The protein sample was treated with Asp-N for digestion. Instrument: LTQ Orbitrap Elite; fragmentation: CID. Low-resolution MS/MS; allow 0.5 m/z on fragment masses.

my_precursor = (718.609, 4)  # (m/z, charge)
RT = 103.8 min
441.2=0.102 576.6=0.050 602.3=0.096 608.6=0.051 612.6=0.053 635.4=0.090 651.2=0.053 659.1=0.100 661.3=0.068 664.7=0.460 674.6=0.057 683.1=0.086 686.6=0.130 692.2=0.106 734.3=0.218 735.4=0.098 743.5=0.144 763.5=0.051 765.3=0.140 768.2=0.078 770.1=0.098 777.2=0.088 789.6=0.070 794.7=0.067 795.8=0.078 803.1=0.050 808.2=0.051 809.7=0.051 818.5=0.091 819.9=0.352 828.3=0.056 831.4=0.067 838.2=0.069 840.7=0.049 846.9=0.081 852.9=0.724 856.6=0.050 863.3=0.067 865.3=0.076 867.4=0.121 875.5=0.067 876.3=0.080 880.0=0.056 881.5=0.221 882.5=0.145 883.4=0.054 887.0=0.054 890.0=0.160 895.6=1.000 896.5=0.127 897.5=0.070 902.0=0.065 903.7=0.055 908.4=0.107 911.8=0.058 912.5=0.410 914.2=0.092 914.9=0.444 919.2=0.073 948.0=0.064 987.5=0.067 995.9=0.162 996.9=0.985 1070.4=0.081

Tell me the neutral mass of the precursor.
2870.407 Da, obtained as 4 × (m/z − 1.00728).

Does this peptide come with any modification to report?
The answer is no.

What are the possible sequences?
- DHGPPMVFPAPFGRELSKEEAYVQGL, high, 99%

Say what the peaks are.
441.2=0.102[b8(2+)] 576.6=0.050[?] 602.3=0.096[?] 608.6=0.051[?] 612.6=0.053[?] 635.4=0.090[b6] 651.2=0.053[?] 659.1=0.100[?] 661.3=0.068[?] 664.7=0.460[y18(3+)] 674.6=0.057[?] 683.1=0.086[?] 686.6=0.130[?] 692.2=0.106[?] 734.3=0.218[b7] 735.4=0.098[b7+i] 743.5=0.144[?] 763.5=0.051[?] 765.3=0.140[b21(3+)] 768.2=0.078[?] 770.1=0.098[?] 777.2=0.088[?] 789.6=0.070[?] 794.7=0.067[?] 795.8=0.078[?] 803.1=0.050[?] 808.2=0.051[?] 809.7=0.051[?] 818.5=0.091[b15(2+)] 819.9=0.352[?] 828.3=0.056[?] 831.4=0.067[?] 838.2=0.069[?] 840.7=0.049[?] 846.9=0.081[?] 852.9=0.724[b23(3+)] 856.6=0.050[?] 863.3=0.067[?] 865.3=0.076[?] 867.4=0.121[?] 875.5=0.067[?] 876.3=0.080[?] 880.0=0.056[?] 881.5=0.221[b8] 882.5=0.145[b8+i] 883.4=0.054[?] 887.0=0.054[?] 890.0=0.160[?] 895.6=1.000[?] 896.5=0.127[?] 897.5=0.070[?] 902.0=0.065[?] 903.7=0.055[?] 908.4=0.107[y8] 911.8=0.058[?] 912.5=0.410[?] 914.2=0.092[?] 914.9=0.444[?] 919.2=0.073[?] 948.0=0.064[?] 987.5=0.067[?] 995.9=0.162[y18(2+)] 996.9=0.985[?] 1070.4=0.081[?]

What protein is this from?
Probable ATP-citrate synthase subunit 2 (SPAC22A12.16, O13907), residues 291 to 316.

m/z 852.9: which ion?
m/z 852.9 is assigned as b23(3+), that is, the first 23 residues (DHGPPMVFPAPFGRELSKEEAYV), charge 3+.

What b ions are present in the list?
b6, b7, b8, b15, b21 and b23.